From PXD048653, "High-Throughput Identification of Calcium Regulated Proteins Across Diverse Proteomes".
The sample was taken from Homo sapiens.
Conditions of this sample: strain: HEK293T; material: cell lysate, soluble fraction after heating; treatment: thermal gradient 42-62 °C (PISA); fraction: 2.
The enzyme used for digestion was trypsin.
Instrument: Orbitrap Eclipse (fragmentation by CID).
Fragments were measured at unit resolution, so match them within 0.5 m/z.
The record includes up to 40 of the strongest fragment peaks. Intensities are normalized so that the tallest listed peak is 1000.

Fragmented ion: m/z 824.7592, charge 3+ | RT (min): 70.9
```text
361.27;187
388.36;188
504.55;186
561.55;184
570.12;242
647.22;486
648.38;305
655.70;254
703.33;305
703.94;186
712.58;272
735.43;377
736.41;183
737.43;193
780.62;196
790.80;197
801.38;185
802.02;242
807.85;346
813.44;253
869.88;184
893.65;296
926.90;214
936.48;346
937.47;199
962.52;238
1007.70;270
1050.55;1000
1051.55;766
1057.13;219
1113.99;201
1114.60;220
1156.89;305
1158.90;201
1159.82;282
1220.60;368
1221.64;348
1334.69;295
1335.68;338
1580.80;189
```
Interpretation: FVTK[+304.2071]INMNGINNSSGMVDAR
Conf.: 0.99
Mods: a TMTpro tag on K4; Theoretical neutral mass: 2471.2586 Da; Explained intensity: 56%; Backbone bonds with an ion: 11 of 19; Taxon: Homo sapiens; Measured neutral mass: 2471.256 Da; Stretches of unproven order: F1-K4, N12-S13, G15-V17, D18-R20
Peaks accounted for: 1050.55 is y(10), 1051.55 is y(10) isotope, 735.43 is y(7), 1220.60 is y(12), 1221.64 is y(12) isotope, 936.48 is y(9), 648.38 is y(6), 893.65 is b(5), 1334.69 is y(13), 1007.70 is b(6), 655.70 is b(9)^2+, 570.12 is b(7)^2+, 1113.99 is b(18)^2+ or y(18)^2+, 937.47 is y(9) isotope, 790.80 is y(15)^2+, 780.62 is b(4), 361.27 is y(3), 504.55 is b(6)^2+, 869.88 is b(13)^2+, 736.41 is y(7) isotope